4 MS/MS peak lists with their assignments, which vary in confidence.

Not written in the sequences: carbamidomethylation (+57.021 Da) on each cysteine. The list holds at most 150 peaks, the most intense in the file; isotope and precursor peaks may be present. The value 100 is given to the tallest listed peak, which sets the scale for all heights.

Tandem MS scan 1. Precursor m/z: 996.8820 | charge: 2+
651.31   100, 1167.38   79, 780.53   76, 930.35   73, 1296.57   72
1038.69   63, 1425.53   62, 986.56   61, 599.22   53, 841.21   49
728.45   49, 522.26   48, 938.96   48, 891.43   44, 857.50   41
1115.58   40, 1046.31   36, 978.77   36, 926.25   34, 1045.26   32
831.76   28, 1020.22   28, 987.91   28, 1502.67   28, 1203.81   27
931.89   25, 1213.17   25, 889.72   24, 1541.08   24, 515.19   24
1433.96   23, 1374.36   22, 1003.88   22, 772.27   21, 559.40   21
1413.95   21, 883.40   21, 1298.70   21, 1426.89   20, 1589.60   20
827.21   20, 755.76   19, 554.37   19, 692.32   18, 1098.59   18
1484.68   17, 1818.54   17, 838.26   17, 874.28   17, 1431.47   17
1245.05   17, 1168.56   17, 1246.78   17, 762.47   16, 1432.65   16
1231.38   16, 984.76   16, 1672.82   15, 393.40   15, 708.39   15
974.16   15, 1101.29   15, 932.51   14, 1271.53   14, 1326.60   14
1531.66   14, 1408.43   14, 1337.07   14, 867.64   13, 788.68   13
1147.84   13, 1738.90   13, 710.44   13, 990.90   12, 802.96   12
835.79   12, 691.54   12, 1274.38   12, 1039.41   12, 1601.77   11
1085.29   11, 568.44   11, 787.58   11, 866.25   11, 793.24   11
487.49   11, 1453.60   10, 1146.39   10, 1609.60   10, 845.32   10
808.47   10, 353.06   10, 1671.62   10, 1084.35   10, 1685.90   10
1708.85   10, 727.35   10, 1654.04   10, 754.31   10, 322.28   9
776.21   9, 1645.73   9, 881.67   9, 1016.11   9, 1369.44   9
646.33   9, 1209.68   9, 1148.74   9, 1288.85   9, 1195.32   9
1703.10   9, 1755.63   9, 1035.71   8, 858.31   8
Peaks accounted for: 322.28 [y2 +FR] | 522.26 [y4 +EA] | 651.31 [y5 +E] | 780.53 [y6 +E] | 1167.38 [y9 +EEE] | 1296.57 [y10 +E] | 1425.53 [y11 +E] | 1084.35 [b9] | 1671.62 [b14] | 1609.60 [y13-H3PO4] | 599.22 [b6-H3PO4] | 728.45 [b7-H3PO4] | 1115.58 [b10-H3PO4] | 1195.32 [b10-H2O] | 891.43 [y15-H3PO4 2+ or y7-H2O] | 987.91 [prec-H2O 2+] | 1168.56 [y9 iso1]
Rank 1: LTAS(+79.97)DEEEEEEEEAFR, favoured, 80%; alternatively LT(+79.97)ASDEEEEEEEEAFR, outside chance, 15%
These differ only in where the modification sits.

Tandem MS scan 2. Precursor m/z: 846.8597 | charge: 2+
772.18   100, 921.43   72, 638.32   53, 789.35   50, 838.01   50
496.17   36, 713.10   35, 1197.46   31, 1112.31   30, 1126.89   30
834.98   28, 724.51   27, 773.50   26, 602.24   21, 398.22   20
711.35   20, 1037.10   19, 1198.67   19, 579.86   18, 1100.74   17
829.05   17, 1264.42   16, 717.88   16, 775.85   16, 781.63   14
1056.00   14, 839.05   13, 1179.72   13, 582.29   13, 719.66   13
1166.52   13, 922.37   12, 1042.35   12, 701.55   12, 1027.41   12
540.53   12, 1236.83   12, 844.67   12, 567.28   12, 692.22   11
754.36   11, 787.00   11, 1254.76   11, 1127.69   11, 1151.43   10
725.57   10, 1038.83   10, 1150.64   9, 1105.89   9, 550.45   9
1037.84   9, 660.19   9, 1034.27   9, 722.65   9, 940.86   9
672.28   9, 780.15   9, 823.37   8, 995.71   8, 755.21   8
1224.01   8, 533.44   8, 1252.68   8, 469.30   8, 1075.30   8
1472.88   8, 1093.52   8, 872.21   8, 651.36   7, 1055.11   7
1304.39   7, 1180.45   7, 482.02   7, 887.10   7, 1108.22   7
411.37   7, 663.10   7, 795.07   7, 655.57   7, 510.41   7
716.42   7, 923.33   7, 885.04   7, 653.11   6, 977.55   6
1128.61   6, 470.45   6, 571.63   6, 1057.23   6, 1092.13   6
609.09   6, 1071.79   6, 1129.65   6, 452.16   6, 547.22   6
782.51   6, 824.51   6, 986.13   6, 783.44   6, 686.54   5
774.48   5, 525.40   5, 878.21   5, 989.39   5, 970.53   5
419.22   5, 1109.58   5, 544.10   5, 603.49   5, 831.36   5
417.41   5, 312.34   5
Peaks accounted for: 496.17 [y4] | 567.28 [y5 +A] | 638.32 [y6 +A] | 921.43 [y8 +PW] | 1093.52 [y10 +GD] | 547.22 [y10 2+] | 1150.64 [y11 +G] | 1264.42 [y13 +GG] | 772.18 [b11] | 1197.46 [b15] | 398.22 [y4-H3PO4] | 469.30 [y5-H3PO4] | 823.37 [y8-H3PO4] | 1109.58 [y12-H3PO4] | 1166.52 [y13-H3PO4] | 1304.39 [y14-NH3] | 713.10 [y17-H3PO4 2+] | 411.37 [b6-H2O] | 525.40 [b8-H2O] | 582.29 [b9-H2O] | 754.36 [b11-H2O] | 838.01 [prec-H2O 2+] | 922.37 [y8 iso1]
Rank 1: GLSGGGGGGGDPWAAGPS(+79.97)R, secure, 99%

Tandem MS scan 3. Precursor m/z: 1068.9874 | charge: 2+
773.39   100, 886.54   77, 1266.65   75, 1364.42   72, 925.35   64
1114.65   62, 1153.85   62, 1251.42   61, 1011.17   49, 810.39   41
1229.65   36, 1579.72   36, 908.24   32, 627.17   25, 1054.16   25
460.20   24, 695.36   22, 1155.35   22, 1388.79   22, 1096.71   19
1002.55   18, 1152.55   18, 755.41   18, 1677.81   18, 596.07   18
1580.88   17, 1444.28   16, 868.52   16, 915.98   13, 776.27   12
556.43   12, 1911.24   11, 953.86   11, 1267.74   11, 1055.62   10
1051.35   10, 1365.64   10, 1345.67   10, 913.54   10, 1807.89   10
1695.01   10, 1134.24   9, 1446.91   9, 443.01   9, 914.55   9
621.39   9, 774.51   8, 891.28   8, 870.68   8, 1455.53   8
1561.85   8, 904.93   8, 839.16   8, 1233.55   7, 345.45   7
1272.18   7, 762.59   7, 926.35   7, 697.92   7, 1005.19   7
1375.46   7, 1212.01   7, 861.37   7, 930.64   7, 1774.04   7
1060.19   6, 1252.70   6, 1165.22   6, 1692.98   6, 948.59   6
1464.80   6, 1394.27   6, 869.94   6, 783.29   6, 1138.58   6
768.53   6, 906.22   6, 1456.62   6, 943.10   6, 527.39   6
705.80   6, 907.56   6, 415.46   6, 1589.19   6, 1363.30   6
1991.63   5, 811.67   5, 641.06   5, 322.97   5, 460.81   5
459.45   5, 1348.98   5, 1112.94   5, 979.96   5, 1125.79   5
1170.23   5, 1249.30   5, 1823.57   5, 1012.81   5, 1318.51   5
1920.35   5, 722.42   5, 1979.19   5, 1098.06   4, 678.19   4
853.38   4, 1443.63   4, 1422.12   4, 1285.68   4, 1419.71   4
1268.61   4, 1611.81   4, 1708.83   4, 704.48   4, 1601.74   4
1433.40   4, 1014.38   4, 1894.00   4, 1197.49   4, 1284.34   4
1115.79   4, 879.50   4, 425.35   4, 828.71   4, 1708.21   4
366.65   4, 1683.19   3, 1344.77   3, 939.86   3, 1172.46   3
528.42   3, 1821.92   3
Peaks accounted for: 460.20 [y4] | 773.39 [y7 +PTD] | 886.54 [y8 +L] | 1114.65 [y10 +EV] | 1229.65 [y11 +D] | 1344.77 [y12 +D] | 527.39 [b5] | 908.24 [b8 +S(+79.97)VD] | 1152.55 [b10 +DE] | 1251.42 [b11 +V] | 1364.42 [b12 +L] | 1677.81 [b15 +PTD] | 755.41 [y7-H2O] | 868.52 [y8-H2O] | 1096.71 [y10-H2O] | 870.68 [y16-H3PO4 2+] | 596.07 [b6-H3PO4] | 695.36 [b7-H3PO4] | 776.27 [b7-NH3] | 810.39 [b8-H3PO4] | 891.28 [b8-NH3] | 925.35 [b9-H3PO4] | 1134.24 [b10-H2O] | 1233.55 [b11-H2O] | 1266.65 [b12-H3PO4] | 1464.80 [b14-H3PO4] | 1579.72 [b15-H3PO4] | 1708.83 [b16-H3PO4] | 1821.92 [b17-H3PO4] | 774.51 [y7 iso1] | 926.35 [b9-H3PO4 iso1] | 1115.79 [y10 iso1] | 1267.74 [b12-H3PO4 iso1] | 1580.88 [b15-H3PO4 iso1]
Rank 1: (-17.03)-QTSRAS(+79.97)VDDEVLPTDEIAK, uncertain, 60%; alternatively (-17.03)-QTS(+79.97)RASVDDEVLPTDEIAK, outside chance, 25%; alternatively (-17.03)-QT(+79.97)SRASVDDEVLPTDEIAK, outside chance, 10%
These differ only in where the modification sits.

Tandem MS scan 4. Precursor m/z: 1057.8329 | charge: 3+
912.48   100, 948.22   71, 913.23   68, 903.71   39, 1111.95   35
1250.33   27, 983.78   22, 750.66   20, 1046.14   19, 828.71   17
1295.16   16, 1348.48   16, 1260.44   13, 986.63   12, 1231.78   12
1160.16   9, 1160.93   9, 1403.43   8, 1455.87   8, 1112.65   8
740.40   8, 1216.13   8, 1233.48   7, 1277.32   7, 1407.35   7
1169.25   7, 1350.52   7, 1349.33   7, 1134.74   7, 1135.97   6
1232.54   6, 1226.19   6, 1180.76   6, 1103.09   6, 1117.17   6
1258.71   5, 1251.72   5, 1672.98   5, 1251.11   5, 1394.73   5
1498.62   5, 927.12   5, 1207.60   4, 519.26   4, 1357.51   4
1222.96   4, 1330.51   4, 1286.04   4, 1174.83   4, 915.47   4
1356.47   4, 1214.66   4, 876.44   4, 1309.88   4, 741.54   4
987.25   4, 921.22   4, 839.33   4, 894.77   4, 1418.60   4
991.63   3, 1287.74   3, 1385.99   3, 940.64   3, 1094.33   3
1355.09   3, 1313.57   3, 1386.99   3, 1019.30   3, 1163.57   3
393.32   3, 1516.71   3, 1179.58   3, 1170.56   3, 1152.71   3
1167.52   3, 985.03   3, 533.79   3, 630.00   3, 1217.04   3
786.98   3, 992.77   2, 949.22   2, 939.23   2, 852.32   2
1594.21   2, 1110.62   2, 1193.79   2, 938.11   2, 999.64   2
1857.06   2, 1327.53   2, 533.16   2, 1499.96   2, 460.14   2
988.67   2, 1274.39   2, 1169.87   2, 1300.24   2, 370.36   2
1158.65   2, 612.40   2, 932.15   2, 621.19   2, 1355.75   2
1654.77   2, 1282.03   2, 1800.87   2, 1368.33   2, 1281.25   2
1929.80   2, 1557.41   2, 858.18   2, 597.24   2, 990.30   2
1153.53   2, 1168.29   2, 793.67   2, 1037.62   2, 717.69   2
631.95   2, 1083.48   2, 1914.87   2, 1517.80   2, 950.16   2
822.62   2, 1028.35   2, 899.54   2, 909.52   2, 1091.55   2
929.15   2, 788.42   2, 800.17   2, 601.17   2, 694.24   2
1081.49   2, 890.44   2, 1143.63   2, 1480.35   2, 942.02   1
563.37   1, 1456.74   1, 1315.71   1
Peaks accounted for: 612.40 [y6] | 740.40 [y8 +GA] | 839.33 [y9 +V] | 1258.71 [y13] | 750.66 [y16 2+ +PSG] | 828.71 [y17 2+ +R] | 912.48 [y19 2+ +PA] | 948.22 [y20 2+ +A] | 983.78 [y21 2+ +A] | 1111.95 [y25 2+] | 1169.25 [y26 2+ +D] | 1403.43 [y30 2+] | 1277.32 [b14] | 1348.48 [b15 +A] | 903.71 [y19-H2O 2+] | 1160.16 [y26-H2O 2+] | 852.32 [b9-H3PO4] | 1179.58 [b14-H3PO4] | 1250.33 [b15-H3PO4] | 1418.60 [b17-H3PO4] | 1231.78 [b28-H3PO4 2+] | 1260.44 [y28-H2O 2+ or b14-NH3] | 741.54 [y8 iso1] | 1349.33 [b15 iso1]
Rank 1: AGS(+79.97)ATS(+79.97)SLDGGAAAAPARPSGPPPQVGAPLGTPK, outside chance, 35%; alternatively AGS(+79.97)ATSS(+79.97)LDGGAAAAPARPSGPPPQVGAPLGTPK, outside chance, 20%; alternatively AGS(+79.97)AT(+79.97)SSLDGGAAAAPARPSGPPPQVGAPLGTPK, outside chance, 15%; alternatively AGSAT(+79.97)S(+79.97)SLDGGAAAAPARPSGPPPQVGAPLGTPK, outside chance, 15%
These differ only in where the modification sits.

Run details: Phosphopeptide-enriched digests of Chlamydomonas cells analysed by LC-MS/MS on an LTQ Orbitrap. Digestion was done with trypsin. MS instrument: LTQ Orbitrap. Fragments were measured at unit resolution, so match them within 0.5 m/z.